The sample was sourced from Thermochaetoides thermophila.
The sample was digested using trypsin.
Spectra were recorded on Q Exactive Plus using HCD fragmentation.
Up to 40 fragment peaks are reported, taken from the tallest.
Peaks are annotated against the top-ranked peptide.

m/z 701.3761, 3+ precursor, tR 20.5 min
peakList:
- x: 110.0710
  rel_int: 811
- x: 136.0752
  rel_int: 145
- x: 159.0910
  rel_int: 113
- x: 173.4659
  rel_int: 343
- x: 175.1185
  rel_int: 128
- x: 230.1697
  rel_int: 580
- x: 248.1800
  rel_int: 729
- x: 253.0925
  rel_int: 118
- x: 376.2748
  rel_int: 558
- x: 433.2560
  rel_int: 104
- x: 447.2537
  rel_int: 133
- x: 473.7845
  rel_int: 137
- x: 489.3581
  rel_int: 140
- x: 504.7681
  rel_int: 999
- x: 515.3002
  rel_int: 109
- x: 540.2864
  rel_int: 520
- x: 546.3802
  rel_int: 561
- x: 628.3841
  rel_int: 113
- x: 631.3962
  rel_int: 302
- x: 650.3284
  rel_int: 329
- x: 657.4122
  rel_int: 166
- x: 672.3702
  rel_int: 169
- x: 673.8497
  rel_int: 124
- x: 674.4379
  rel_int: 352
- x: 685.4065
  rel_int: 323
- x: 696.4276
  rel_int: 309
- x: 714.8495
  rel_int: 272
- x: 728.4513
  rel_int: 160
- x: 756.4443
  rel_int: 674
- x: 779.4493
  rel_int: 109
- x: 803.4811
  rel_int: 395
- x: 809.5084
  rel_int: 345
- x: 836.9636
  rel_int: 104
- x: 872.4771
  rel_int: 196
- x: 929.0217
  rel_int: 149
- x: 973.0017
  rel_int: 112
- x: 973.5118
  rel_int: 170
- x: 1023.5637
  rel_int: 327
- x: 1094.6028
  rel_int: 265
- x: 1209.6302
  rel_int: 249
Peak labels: none made
Proposed sequence: no peptide assigned